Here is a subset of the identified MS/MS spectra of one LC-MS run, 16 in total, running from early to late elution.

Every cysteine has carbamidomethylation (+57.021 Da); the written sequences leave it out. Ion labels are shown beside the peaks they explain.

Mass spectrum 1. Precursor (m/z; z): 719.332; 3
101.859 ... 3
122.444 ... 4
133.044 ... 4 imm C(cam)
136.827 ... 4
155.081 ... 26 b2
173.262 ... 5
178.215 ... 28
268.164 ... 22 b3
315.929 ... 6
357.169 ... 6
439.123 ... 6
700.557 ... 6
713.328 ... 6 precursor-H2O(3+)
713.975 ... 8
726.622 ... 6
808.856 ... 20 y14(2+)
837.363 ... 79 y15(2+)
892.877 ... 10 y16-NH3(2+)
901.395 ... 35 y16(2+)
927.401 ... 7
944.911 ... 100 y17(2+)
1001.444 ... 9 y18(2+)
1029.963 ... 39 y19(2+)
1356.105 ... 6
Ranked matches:
- PGLSQGGETCQQGCPGRNPR, strong, 90%
Explained intensity: 79%
Neutral mass: 2154.974 Da

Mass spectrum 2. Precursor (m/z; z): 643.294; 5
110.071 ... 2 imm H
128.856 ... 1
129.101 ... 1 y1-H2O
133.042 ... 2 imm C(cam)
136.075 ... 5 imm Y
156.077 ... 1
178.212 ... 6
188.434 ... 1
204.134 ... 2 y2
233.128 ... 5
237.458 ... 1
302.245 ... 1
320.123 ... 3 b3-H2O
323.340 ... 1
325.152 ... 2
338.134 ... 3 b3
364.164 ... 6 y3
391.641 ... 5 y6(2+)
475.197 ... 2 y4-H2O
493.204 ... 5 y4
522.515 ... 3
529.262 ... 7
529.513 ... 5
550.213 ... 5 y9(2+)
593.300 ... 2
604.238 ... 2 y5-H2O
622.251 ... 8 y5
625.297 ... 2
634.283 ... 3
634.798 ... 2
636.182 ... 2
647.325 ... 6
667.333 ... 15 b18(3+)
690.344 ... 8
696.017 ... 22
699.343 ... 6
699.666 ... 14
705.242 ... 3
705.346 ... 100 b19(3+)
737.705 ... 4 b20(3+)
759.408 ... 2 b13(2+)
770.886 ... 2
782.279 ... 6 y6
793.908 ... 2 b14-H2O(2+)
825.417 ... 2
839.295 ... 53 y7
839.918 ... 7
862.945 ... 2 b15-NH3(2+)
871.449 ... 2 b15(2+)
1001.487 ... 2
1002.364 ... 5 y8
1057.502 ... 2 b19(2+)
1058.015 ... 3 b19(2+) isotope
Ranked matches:
- SSYVHSSLHRHIISHSGNNPYGCEECGK, strong, 90%
Explained intensity: 68%
Neutral mass: 3211.434 Da

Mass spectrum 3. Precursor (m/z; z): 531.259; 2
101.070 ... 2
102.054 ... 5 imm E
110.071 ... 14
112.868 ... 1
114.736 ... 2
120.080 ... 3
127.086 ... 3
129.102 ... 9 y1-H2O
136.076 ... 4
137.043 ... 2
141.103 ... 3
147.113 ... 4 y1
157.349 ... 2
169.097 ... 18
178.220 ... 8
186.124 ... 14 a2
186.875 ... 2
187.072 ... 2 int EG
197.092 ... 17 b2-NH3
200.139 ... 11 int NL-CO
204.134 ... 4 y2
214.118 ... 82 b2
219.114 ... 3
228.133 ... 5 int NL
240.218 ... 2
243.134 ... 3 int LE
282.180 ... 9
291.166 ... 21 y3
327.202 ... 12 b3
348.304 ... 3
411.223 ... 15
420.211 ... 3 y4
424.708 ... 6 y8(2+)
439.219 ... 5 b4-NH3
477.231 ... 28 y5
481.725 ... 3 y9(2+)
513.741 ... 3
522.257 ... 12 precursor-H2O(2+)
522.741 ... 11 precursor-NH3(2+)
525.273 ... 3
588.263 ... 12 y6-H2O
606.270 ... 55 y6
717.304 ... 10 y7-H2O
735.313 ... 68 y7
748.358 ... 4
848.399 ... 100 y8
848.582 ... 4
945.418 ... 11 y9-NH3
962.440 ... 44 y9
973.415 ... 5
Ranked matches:
- VNLEEGESGK, very strong, 99%
Explained intensity: 83%
Neutral mass: 1060.503 Da

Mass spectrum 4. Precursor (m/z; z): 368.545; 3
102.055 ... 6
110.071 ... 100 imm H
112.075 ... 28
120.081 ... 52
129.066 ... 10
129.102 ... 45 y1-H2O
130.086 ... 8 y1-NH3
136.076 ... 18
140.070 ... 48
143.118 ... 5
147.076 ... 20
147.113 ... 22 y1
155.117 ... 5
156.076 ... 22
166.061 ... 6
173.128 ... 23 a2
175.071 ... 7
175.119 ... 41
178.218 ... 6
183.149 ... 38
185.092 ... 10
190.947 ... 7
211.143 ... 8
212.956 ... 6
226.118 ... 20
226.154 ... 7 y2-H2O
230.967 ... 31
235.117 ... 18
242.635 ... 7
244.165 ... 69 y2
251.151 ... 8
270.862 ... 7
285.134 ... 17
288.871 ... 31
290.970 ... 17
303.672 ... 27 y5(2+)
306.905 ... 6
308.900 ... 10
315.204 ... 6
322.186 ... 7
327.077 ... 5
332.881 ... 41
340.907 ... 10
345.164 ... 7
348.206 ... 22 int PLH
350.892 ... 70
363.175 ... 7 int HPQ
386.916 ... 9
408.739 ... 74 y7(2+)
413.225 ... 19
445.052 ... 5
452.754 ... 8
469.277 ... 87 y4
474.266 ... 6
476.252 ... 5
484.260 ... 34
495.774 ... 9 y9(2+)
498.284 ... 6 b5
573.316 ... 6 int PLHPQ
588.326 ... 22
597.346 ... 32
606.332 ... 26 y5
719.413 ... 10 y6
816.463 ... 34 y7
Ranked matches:
- LSSPLHPQPK, very strong, 99%
Explained intensity: 42%
Neutral mass: 1102.613 Da

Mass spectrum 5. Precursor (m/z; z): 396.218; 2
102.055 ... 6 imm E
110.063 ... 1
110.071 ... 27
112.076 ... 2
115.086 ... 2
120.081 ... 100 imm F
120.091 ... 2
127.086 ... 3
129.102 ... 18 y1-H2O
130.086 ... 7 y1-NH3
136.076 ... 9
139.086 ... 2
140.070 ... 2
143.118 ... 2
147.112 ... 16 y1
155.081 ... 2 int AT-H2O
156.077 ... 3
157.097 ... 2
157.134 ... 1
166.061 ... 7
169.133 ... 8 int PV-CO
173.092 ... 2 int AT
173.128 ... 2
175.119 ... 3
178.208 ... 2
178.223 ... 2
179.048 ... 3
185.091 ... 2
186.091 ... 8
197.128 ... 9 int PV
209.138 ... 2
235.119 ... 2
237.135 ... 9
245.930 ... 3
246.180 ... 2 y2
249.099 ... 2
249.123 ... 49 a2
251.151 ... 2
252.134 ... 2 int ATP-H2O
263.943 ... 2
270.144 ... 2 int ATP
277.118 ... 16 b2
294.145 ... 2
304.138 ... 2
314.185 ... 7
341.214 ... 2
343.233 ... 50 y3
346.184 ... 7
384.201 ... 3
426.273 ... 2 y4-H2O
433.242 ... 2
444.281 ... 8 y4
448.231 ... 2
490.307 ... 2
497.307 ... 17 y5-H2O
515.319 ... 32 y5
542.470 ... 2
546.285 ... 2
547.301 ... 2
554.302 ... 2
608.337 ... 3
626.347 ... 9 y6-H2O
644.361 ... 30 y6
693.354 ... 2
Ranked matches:
- FEATPVK, very strong, 99%
Explained intensity: 72%
Neutral mass: 790.421 Da

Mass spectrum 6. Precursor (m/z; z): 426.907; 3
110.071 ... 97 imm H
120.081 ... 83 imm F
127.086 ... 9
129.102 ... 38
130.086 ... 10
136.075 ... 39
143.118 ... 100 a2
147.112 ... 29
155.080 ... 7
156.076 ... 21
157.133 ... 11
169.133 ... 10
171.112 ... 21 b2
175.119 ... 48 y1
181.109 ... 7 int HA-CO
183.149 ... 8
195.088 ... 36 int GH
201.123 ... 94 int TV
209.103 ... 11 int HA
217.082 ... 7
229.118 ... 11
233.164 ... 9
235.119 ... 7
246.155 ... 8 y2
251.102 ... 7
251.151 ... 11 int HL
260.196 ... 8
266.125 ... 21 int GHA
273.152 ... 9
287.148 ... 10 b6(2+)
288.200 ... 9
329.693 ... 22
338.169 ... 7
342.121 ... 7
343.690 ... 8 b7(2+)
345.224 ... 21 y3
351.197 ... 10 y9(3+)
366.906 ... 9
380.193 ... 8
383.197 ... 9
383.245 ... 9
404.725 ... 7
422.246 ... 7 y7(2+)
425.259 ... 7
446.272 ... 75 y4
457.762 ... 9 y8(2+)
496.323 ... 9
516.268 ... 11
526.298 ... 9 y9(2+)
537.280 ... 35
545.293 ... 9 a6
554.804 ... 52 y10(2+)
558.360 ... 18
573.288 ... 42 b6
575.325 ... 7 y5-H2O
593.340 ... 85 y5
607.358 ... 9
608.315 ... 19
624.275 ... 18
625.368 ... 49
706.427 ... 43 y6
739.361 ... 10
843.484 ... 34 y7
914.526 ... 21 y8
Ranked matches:
- GLGHAHLFTVAR, very strong, 99%
Explained intensity: 66%
Neutral mass: 1277.699 Da

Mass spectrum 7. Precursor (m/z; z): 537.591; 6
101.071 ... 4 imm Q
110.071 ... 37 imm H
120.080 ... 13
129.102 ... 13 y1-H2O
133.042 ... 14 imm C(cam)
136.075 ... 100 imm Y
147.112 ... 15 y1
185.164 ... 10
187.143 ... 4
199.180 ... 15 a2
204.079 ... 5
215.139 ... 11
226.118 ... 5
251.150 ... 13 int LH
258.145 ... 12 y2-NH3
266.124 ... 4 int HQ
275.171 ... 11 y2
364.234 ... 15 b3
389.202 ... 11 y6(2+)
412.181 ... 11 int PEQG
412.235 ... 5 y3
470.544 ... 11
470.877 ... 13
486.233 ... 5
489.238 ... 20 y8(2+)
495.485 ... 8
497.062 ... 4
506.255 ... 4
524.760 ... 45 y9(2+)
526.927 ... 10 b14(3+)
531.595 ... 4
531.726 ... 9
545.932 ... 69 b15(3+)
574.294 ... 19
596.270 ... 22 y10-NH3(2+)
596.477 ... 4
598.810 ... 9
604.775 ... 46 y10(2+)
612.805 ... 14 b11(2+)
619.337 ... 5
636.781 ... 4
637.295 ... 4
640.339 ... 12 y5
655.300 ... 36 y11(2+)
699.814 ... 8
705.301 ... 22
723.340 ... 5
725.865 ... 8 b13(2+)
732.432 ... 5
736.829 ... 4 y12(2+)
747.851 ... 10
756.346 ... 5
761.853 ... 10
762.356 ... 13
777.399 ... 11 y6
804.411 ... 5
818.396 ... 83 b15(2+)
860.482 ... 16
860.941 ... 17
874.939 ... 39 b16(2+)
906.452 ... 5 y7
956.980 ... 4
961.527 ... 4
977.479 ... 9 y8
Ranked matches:
- ILHLAEHDGTHPEQGLYTCAAEHDLHQK, very strong, 99%
Explained intensity: 72%
Neutral mass: 3219.502 Da

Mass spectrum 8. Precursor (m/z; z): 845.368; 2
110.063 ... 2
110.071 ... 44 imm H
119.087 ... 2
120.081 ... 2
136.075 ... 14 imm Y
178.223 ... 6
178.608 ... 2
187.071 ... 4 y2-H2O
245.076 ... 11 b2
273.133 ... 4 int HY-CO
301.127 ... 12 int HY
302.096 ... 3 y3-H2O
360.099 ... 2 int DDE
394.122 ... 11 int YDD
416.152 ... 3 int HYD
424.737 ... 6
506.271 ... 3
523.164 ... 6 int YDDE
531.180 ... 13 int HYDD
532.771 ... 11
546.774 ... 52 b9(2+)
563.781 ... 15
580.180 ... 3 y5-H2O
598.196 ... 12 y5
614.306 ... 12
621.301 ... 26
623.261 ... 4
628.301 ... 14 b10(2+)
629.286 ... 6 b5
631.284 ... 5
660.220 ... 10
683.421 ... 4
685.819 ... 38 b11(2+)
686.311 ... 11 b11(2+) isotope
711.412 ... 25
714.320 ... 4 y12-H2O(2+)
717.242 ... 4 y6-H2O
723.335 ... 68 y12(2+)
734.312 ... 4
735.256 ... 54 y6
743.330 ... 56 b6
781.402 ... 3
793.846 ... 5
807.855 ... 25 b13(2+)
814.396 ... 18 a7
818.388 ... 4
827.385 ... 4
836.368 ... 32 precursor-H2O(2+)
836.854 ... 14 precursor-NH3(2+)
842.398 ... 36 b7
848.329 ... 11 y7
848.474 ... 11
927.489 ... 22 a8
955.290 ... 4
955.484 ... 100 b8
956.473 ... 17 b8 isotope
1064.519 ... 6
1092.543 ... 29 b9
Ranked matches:
- EDIRDNVIHYDDEG, very strong, 99%
Explained intensity: 81%
Neutral mass: 1688.721 Da

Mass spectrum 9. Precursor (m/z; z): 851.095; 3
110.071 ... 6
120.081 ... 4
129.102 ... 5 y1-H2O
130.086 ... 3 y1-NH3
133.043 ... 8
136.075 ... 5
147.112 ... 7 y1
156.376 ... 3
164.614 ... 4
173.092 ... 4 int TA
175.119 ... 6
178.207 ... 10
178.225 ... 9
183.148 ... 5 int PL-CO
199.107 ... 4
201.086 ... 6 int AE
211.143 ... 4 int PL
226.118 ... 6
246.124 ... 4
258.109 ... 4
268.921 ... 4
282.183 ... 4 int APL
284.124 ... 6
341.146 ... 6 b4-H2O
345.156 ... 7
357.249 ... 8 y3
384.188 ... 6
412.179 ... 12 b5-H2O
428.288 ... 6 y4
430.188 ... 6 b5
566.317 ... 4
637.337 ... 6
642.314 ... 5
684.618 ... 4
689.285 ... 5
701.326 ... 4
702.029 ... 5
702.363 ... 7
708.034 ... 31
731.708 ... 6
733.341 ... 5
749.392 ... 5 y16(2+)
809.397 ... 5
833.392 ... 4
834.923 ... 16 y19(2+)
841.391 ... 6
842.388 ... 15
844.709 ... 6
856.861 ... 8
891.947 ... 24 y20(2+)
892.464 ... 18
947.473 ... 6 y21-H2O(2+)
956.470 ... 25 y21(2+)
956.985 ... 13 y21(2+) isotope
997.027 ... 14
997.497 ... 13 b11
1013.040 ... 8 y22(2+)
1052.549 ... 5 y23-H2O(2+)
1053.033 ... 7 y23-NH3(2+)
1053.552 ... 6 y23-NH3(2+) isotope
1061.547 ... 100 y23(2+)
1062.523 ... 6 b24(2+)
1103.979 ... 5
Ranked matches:
- GTAEAPLENGGGGDSGAGALERGVAPIK, strong, 90%
Explained intensity: 55%
Neutral mass: 2550.263 Da

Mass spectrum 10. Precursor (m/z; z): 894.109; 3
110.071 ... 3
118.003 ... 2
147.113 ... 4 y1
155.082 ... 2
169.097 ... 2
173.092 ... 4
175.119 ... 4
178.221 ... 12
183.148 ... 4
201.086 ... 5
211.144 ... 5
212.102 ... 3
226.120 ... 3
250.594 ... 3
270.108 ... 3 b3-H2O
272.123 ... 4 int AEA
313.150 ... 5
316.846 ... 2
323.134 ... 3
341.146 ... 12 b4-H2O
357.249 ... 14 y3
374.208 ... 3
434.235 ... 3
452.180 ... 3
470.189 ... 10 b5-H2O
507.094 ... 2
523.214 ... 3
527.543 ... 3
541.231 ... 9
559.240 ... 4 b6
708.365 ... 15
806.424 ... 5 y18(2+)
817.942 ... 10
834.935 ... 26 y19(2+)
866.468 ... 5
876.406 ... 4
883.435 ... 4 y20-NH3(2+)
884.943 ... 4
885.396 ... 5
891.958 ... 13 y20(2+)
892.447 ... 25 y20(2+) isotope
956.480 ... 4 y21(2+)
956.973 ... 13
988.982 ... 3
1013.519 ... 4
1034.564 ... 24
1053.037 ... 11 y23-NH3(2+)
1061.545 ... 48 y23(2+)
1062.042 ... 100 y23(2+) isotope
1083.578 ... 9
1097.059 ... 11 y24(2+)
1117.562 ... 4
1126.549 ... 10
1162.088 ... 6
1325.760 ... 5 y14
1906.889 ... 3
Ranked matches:
- EGTAEAPLENGGGGDSGAGALERGVAPIK, strong, 90%
Explained intensity: 59%
Neutral mass: 2679.305 Da

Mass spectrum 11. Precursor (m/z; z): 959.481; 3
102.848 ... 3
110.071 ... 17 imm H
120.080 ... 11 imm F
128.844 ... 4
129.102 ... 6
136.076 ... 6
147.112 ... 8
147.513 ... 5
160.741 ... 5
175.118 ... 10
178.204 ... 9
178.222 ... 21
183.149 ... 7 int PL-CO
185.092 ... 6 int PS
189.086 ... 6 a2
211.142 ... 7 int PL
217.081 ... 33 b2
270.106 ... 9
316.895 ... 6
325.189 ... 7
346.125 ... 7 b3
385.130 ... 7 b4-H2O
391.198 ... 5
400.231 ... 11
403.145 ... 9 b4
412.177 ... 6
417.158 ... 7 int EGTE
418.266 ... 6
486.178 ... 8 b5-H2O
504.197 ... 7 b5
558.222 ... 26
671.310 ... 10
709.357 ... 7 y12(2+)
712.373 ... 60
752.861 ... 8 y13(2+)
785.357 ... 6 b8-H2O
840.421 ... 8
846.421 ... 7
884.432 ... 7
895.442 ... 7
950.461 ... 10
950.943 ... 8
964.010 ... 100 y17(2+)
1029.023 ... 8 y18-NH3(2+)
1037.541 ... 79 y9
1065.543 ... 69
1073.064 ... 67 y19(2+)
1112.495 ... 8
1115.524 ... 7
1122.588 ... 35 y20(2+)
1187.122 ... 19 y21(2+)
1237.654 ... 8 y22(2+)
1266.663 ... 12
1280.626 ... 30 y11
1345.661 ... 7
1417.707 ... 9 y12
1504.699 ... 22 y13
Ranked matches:
- TDEGTEVAFPLLVSHRSQPQQPSQPQ, strong, 90%
Explained intensity: 59%
Neutral mass: 2875.421 Da

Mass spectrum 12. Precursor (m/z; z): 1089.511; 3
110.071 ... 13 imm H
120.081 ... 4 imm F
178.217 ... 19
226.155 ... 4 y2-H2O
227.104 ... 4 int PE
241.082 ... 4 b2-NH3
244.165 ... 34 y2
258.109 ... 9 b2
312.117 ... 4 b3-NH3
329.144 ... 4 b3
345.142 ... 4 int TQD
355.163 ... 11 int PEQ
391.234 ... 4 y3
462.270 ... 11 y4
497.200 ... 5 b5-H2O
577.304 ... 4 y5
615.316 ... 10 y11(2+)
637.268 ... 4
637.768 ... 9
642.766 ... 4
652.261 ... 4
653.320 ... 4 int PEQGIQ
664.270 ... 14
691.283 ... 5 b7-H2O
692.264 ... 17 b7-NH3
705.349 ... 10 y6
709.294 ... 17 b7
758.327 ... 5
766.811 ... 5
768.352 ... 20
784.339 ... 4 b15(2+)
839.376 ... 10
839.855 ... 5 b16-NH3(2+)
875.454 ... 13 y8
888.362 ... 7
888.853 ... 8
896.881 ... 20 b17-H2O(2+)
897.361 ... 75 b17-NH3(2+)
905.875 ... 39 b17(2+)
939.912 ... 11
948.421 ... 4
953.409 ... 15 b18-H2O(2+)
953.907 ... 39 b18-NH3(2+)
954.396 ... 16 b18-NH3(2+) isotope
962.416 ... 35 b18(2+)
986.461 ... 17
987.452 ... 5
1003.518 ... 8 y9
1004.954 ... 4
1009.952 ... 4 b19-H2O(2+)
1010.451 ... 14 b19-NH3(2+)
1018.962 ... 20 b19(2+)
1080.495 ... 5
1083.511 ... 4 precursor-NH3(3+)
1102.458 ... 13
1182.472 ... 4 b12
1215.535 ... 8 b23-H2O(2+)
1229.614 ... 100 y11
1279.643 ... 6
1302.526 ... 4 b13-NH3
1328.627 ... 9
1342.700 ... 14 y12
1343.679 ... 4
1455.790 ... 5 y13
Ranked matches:
- QEAADGHPAMSSHFTQDLLPEQGIQDAFPK via the M+1 peak, strong, 90%
Explained intensity: 77%
Neutral mass: 3265.511 Da (M+1 peak)

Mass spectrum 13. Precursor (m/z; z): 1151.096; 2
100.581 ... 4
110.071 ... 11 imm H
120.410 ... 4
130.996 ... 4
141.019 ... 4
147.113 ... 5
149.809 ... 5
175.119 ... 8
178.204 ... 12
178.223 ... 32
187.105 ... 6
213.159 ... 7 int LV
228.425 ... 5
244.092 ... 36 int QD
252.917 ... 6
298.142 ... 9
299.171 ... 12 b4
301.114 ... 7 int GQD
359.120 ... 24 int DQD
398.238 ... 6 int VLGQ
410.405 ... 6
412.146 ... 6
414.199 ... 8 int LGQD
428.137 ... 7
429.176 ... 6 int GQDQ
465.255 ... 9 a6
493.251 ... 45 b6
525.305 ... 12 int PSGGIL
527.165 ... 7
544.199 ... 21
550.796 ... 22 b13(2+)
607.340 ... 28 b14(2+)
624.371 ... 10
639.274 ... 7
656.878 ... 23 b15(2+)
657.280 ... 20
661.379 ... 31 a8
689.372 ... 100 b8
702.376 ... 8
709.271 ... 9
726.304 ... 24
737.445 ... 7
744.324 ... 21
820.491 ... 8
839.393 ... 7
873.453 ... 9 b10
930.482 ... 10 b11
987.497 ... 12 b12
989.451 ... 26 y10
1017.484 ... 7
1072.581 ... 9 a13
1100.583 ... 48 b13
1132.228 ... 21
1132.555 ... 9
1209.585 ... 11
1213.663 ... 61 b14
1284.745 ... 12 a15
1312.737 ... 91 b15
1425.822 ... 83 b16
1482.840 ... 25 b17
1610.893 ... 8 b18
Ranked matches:
- GLGAGHPVPSGGILVLGQDQDSLGG, very strong, 99%
Explained intensity: 71%
Neutral mass: 2300.177 Da

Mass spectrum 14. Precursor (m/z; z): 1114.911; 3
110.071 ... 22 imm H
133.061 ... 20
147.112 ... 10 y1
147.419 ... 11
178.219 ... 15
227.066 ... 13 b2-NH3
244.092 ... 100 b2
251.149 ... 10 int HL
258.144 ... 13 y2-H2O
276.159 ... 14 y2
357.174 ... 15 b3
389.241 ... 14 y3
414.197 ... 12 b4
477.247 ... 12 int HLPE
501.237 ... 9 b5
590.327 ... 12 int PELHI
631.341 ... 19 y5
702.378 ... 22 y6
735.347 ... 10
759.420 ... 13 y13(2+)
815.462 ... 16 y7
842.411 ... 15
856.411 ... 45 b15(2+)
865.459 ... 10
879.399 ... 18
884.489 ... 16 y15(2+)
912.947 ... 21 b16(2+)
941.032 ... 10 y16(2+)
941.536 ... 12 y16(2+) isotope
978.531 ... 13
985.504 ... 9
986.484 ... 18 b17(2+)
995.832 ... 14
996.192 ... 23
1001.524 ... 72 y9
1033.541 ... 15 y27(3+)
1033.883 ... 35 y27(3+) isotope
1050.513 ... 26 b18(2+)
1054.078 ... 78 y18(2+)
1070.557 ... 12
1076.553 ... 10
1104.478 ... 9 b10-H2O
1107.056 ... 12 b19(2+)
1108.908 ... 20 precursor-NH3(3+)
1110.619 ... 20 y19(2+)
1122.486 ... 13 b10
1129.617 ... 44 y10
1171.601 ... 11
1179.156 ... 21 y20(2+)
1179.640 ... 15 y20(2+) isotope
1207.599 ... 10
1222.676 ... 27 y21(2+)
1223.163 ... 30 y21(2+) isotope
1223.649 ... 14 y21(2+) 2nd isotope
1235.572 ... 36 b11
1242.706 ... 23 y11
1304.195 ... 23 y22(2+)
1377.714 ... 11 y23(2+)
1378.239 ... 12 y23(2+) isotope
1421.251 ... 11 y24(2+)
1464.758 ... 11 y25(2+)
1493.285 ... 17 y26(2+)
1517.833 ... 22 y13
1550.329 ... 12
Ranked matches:
- DQLGSSFYSHLPELHIFQIKGEIANQLEK via the M+1 peak, strong, 90%
Explained intensity: 83%
Neutral mass: 3341.711 Da (M+1 peak)

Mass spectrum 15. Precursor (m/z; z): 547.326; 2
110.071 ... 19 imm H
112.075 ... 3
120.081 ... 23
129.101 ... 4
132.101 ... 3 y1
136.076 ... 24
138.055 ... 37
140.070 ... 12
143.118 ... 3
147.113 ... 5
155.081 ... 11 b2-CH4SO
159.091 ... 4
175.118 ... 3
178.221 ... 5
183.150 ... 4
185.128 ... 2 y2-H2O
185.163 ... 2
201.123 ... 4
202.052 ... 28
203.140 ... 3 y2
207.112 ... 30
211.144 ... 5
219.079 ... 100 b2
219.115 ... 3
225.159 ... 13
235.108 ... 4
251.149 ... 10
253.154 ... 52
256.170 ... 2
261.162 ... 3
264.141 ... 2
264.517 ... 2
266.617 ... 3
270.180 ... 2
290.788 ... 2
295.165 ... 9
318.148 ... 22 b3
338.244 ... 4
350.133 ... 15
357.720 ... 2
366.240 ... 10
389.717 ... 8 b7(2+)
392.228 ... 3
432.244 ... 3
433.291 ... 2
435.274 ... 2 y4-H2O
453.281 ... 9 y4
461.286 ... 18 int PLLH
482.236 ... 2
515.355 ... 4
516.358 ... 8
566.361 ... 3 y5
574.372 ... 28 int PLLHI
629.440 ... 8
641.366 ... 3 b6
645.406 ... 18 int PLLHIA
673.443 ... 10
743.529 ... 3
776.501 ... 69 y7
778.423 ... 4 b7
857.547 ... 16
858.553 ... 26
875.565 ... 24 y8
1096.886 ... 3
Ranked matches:
- AM[Oxidation]VPLLHIAL, very strong, 99%
Explained intensity: 45%
Neutral mass: 1092.637 Da

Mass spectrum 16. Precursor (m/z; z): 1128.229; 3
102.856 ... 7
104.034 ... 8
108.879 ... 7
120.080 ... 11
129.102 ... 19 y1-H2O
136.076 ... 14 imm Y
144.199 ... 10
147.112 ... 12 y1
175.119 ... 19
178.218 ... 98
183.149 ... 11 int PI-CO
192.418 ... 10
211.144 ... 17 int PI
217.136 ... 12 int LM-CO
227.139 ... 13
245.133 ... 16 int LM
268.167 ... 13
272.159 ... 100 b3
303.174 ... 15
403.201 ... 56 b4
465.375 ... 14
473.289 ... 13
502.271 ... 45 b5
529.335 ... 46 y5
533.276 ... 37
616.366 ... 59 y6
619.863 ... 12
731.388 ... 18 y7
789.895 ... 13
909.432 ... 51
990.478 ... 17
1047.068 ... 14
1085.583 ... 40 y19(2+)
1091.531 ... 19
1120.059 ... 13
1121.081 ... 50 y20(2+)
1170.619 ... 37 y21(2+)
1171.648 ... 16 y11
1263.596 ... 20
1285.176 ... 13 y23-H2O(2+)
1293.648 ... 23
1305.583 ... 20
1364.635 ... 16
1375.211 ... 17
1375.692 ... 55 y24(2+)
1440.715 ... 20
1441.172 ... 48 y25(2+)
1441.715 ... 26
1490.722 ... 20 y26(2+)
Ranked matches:
- SALMVMYSCVASYCHPQLLLN[Deamidated]LVDSPITAK, strong, 85%
Explained intensity: 56%
Neutral mass: 3381.665 Da

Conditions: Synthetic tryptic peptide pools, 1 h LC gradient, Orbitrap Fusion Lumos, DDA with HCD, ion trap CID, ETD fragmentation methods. The sample: run type: standard; material: synthetic tryptic peptide pool. The fragments were produced by HCD. The sample consists of synthetic peptides.